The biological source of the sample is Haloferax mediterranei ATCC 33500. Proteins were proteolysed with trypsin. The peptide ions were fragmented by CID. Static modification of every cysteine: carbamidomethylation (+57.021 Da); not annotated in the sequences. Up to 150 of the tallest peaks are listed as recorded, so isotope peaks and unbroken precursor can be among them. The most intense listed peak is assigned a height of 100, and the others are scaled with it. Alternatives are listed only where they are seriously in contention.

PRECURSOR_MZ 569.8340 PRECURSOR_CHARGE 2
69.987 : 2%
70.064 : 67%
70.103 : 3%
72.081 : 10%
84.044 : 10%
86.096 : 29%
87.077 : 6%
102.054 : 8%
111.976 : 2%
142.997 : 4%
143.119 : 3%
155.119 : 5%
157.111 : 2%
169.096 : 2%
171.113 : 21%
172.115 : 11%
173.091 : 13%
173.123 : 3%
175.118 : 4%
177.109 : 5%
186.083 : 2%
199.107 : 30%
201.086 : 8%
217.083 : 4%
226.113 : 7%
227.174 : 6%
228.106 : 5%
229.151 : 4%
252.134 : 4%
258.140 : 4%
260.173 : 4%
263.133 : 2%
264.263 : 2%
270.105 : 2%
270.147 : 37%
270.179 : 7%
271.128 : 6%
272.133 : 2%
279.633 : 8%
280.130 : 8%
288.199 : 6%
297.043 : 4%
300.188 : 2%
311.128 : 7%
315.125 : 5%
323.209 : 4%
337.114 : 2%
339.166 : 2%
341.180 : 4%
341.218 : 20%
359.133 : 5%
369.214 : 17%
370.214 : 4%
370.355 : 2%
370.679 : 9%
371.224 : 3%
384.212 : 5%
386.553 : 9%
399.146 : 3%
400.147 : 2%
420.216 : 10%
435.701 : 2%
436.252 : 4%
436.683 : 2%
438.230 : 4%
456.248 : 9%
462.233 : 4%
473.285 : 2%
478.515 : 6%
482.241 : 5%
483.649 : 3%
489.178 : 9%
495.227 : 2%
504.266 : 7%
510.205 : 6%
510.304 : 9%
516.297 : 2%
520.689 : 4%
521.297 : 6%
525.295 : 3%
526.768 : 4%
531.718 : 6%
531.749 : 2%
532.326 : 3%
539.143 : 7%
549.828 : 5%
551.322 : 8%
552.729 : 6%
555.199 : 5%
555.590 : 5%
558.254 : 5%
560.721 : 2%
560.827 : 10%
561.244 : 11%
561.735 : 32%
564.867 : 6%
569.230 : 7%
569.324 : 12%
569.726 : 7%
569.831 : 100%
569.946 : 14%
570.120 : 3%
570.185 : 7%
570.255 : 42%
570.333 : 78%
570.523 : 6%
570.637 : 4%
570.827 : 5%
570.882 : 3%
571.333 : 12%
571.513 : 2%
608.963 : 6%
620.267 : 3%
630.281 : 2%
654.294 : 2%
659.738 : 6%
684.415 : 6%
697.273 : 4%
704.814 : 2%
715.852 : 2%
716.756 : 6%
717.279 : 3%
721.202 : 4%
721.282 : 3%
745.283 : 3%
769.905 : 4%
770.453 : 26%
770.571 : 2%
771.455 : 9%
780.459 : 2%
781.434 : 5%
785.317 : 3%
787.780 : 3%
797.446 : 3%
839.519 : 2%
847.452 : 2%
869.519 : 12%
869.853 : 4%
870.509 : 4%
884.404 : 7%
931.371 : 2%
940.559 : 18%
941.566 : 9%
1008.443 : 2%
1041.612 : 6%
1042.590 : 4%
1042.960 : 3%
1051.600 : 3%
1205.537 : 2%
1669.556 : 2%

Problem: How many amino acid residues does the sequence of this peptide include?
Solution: The peptide has 11 residues.

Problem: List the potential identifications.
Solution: PTAVSLPNALR (prob. 99%)

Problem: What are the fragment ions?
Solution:
569.83: precursor++
70.06: imm P
270.15: b3
199.11: b2
86.10: imm L/I
770.45: y7
171.11: a2
341.22: a4
940.56: y9
369.21: b4
173.09: internal TA
869.52: y8
72.08: imm V
560.83: precursor-H2O++
771.46: y7 isotope
456.25: b5
941.57: y9 isotope
551.32: b6-H2O
521.30: y10++
1041.61: y10
288.20: y2
370.21: b4 isotope
438.23: b5-H2O
175.12: y1
252.13: b3-H2O
473.29: y4

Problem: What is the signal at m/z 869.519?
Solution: The annotation at m/z 869.519 is y8, which stands for the last 8 residues (VSLPNALR), charge 1+.

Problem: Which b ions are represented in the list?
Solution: b2, b3, b4 and b5.

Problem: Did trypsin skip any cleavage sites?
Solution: No site was missed.